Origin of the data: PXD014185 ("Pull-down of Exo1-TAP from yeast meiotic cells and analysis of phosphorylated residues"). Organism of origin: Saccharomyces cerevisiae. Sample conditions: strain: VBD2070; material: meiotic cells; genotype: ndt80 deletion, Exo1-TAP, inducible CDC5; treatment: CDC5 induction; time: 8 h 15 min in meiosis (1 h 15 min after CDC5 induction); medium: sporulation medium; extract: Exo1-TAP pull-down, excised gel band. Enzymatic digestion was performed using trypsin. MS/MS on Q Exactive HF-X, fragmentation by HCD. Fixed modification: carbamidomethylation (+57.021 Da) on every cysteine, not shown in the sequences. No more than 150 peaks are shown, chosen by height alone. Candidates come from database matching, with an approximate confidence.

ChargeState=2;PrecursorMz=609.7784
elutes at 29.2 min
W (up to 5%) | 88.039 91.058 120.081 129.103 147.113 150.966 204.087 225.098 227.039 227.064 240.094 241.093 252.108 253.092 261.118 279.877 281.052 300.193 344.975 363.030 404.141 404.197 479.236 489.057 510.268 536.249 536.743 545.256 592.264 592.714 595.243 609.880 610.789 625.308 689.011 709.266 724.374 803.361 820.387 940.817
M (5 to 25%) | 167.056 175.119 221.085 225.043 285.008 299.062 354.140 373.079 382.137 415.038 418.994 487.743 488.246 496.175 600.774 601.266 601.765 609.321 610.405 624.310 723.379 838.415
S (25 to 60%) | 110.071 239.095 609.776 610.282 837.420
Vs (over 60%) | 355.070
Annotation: 175.119 (y1); 510.268 (y4); 624.310 (y5); 723.379 (y6); 837.420 (y7); 487.743 (y8(2+)); 545.256 (y9(2+)); 382.137 (b3); 496.175 (b4); 595.243 (b5); 820.387 (y7-NH3); 536.249 (y9-H2O(2+)); 536.743 (y9-NH3(2+)); 227.064 (b2-H2O); 354.140 (a3); 600.774 (parent-H2O(2+)); 601.266 (parent-NH3(2+)); 609.776 (parent(2+)); 225.098 (DH-CO internal); 252.108 (HN internal); 253.092 (DH internal); 88.039 (Imm-D); 110.071 (Imm-H); 120.081 (Imm-F); 488.246 (y8(2+)+i); 601.765 (parent-NH3(2+)+i); 610.282 (parent(2+)+i); 610.789 (parent(2+)+2i); 625.308 (y5+i)
Putative IDs: {"[Acetyl]-SDHNVNSTFR": "high, 99%"}
Modified residues: acetylation on the N-terminus; Formula: C50H75N17O19; Calculated mass: 1217.5425 Da; Error: -0.2 ppm; Bond coverage: 7 of 9; Species: Saccharomyces cerevisiae; Neutral mass: 1217.542 Da